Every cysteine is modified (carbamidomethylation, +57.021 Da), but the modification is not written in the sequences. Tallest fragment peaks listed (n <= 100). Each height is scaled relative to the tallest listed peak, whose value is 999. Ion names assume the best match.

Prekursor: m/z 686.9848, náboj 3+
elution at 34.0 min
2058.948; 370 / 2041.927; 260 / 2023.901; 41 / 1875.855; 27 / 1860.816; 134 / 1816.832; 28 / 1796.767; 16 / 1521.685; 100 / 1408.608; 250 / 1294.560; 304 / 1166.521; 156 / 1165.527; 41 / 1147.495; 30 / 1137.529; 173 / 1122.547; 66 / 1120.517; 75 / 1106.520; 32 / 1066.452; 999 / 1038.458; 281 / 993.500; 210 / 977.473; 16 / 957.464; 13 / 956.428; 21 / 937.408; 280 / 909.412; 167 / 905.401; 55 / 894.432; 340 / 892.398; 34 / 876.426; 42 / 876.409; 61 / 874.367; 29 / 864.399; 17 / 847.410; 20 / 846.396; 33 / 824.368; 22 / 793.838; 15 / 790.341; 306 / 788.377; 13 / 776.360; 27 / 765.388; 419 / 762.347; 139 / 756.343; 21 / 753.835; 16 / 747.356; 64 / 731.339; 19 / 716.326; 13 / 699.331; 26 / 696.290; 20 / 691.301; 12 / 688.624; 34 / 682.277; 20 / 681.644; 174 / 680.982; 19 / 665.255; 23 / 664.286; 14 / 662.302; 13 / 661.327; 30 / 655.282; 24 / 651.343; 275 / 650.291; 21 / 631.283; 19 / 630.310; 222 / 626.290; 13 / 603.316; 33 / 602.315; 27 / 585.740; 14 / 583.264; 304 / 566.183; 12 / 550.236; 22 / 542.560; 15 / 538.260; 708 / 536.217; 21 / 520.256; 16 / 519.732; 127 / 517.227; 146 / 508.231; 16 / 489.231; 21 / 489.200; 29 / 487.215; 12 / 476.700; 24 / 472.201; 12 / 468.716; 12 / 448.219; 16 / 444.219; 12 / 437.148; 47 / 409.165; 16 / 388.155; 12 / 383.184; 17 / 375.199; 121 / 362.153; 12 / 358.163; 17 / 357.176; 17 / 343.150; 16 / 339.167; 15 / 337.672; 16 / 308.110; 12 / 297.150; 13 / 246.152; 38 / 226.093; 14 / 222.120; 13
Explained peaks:
- y3 +EAR, 375.199
- y4 +Y, 538.260
- y5 +I, 651.343
- y6 +N, 765.388
- y7 +E, 894.432
- y8 +V, 993.500
- y9 +E, 1122.547
- y14, 1816.832
- b5, 517.227
- b6 +I, 630.310
- b7 +C, 790.341
- b8 +F, 937.408
- b9 +E, 1066.452
- b10 +V, 1165.527
- b10^2, 583.264
- b11 +E, 1294.560
- b12 +N, 1408.608
- b13 +I, 1521.685
- y4-H2O, 520.256
- y7-H2O, 876.426
- b4-H2O, 362.153
- b12-NH3^2, 696.290
- b15-NH3, 1796.767
- a5, 489.231
- a6, 602.315
- a7, 762.347
- a8, 909.412
- a9, 1038.458
- a10, 1137.529
- prec-H2O^3, 680.982
- prec, 2058.948
- internal-ENI-H2O, 339.167
- internal-ENI, 357.176
- internal-EVE, 358.163
- internal-CFE, 437.148
- internal-EVEN, 472.201
- internal-CFEV, 536.217
- internal-ICFE, 550.236
Hits:
1) GGQHHICFEVENIYEAR: 99%
Mods: only the fixed ones
Theoretical neutral mass: 2057.9378 Da
Precursor mass error: -2.5 ppm
Cleavages seen: 11 of 16
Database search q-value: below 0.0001
From protein: Methylmalonyl CoA epimerase (CCNA_02011, A0A0H3C7Z1)
Species: Caulobacter vibrioides
Measured neutral mass: 2057.933 Da
Stretches of unproven order: G1-Q3, E15-R17

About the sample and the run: Derived from Caulobacter vibrioides NA1000. Sample details: strain: NA1000; material: whole cells. Protease: trypsin. Note that the instrument was timsTOF Pro.